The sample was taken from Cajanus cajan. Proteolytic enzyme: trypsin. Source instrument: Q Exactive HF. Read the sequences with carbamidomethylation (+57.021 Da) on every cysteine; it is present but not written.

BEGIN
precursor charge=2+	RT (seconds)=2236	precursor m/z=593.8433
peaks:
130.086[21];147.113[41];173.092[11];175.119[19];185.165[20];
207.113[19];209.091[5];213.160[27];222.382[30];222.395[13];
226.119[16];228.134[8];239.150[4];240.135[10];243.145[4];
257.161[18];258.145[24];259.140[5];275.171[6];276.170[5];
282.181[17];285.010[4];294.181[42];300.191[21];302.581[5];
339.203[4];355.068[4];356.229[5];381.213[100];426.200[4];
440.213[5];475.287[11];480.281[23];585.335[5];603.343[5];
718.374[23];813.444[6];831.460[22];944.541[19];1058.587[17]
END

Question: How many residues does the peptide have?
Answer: Its length is 10 residues.

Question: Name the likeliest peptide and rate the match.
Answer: KNLIDQTVQK [confident, 99%]

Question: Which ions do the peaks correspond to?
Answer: 130.086 y1-NH3, 147.113 y1, 226.119 b2-NH3, 243.145 b2, 257.161 y2-H2O, 258.145 y2-NH3, 275.171 y2, 339.203 b3-NH3, 356.229 b3, 475.287 y4, 585.335 p-NH3++, 603.343 y5, 718.374 y6, 813.444 b7, 831.460 y7, 944.541 y8, 1058.587 y9

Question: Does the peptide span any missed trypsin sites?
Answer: Yes: after K1 (1 in all).

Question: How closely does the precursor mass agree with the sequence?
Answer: By calculation the m/z is 593.8431, which means an error of +0.3 ppm.

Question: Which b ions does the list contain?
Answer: b2, b3 and b7.